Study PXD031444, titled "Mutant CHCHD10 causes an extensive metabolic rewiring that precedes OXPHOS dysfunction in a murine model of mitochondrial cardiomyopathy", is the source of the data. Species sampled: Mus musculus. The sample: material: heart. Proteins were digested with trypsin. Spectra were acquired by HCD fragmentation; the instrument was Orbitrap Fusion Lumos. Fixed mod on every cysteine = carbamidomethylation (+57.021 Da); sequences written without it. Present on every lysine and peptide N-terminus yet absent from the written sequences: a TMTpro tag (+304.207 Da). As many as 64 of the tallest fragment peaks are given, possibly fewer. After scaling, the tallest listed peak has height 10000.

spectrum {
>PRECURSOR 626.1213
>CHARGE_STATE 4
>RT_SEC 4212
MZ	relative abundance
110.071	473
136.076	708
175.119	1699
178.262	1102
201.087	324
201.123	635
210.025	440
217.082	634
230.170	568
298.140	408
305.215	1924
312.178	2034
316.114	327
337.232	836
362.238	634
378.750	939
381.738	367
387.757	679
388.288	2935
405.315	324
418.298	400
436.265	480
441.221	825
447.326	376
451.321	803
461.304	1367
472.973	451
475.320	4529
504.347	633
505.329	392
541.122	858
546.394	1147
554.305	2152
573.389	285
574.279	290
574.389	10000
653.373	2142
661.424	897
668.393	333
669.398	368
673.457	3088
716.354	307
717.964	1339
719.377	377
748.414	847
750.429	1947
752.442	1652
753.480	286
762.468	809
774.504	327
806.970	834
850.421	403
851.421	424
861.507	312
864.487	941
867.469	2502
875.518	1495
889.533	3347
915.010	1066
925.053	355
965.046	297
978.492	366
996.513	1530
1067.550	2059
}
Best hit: GLVVTDIKAEDVVLEHR
Match confidence: near certain, 99%
Elemental formula: C99[13C]14H191N25[15N]4O33 | Intensity explained: 76% | Bonds covered: 16 of 16 | From protein: Chitinase domain-containing protein 1 (Chid1, Q922Q9) | Organism: Mus musculus | Observed mass: 2500.456 Da | Order taken from the database: none
Fragment matches: 175.12 y1; 312.18 y2; 441.22 y3; 554.31 y4; 653.37 y5; 752.44 y6; 867.47 y7; 996.51 y8; 1067.55 y9; 750.43 y10++; 806.97 y11++; 864.49 y12++; 915.01 y13++; 362.24 b1; 475.32 b2; 574.39 b3; 673.46 b4; 774.50 b5; 889.53 b6; 717.96 b8++; 753.48 b9++; 875.52 b11++; 925.05 b12++; 978.49 y8-H2O; 447.33 a2; 546.39 a3; 201.09 int(AE); 201.12 int(VT); 217.08 int(TD); 316.11 int(AED); 504.35 int(KA); 661.42 int(DIK); 748.41 int(KAED); 762.47 int(TDIK); 110.07 imm. H; 305.22 whole tag